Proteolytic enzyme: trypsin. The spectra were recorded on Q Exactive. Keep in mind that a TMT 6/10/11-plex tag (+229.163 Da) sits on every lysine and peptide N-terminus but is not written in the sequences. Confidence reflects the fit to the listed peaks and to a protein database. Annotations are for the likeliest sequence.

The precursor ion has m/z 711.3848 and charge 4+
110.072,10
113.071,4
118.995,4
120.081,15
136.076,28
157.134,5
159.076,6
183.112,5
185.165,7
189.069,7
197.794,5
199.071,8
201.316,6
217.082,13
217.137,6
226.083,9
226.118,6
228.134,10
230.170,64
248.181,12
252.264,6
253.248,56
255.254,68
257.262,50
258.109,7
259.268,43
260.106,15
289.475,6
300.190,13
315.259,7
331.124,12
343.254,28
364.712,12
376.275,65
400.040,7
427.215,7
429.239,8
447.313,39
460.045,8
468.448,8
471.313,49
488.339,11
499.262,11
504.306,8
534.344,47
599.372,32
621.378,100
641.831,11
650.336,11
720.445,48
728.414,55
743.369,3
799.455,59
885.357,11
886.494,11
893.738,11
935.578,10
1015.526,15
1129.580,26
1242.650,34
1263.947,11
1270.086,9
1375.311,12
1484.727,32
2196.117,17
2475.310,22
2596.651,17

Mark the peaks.
376.275 y1, 447.313 y2, 534.344 y3, 621.378 y4, 720.445 y5, 343.254 b1, 471.313 b2, 599.372 b3, 728.414 b4, 799.455 b5, 1015.526 b7, 1242.650 b9, 1484.727 b12-NH3, 315.259 a1, 159.076 int AS, 189.069 int GM, 199.071 int SE-H2O, 217.082 int SE, 228.134 int NL, 258.109 int QE, 260.106 int GMA, 300.190 int LVS, 331.124 int SEN, 136.076 Imm-Y, 230.170 whole tag

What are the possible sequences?
LQQEASENLGMAMIYTLVSSAK
Estimated confidence: 0.99

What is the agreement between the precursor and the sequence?
The deviation from the calculated m/z of 711.3828 is +2.8 ppm.

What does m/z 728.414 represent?
The peak at m/z 728.414 belongs to b4, i.e. the first 4 residues (LQQE), charge 1+.

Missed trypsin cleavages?
Missed cleavages: none.